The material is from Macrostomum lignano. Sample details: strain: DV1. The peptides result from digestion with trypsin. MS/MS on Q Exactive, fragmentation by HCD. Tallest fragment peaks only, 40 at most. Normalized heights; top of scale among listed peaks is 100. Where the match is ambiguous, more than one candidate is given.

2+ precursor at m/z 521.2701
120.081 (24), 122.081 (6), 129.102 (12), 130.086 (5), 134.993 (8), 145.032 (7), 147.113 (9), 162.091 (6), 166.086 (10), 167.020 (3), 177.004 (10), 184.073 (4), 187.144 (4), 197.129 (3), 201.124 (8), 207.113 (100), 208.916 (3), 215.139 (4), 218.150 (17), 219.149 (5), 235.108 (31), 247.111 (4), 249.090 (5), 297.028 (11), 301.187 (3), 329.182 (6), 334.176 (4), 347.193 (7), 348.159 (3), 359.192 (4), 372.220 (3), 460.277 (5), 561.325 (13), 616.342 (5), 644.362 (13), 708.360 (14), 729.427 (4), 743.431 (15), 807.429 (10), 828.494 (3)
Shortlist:
1) SFVM[Oxidation]TLEAK	very high
Mods: oxidation on M4
Molecular formula: C46H76N10O15S
Theoretical neutral mass: 1040.5212 Da
Precursor mass error: +4.2 ppm
Bonds covered: 7 of 8
Annotated peaks: Imm-F = 120.081 | y1-H2O = 129.102 | y1-NH3 = 130.086 | y1 = 147.113 | internal TL-CO = 187.144 | internal TL-H2O = 197.129 | y2-NH3 = 201.124 | a2 = 207.113 | internal TL = 215.139 | y2 = 218.150 | b2 = 235.108 | internal VM[Oxidation] = 247.111 | internal M[Oxidation]T = 249.090 | y3-H2O = 329.182 | b3 = 334.176 | y3 = 347.193 | internal VM[Oxidation]T = 348.159 | y4 = 460.277 | y5 = 561.325 | y6-CH4SO = 644.362 | y6 = 708.360 | y7-CH4SO = 743.431 | y7 = 807.429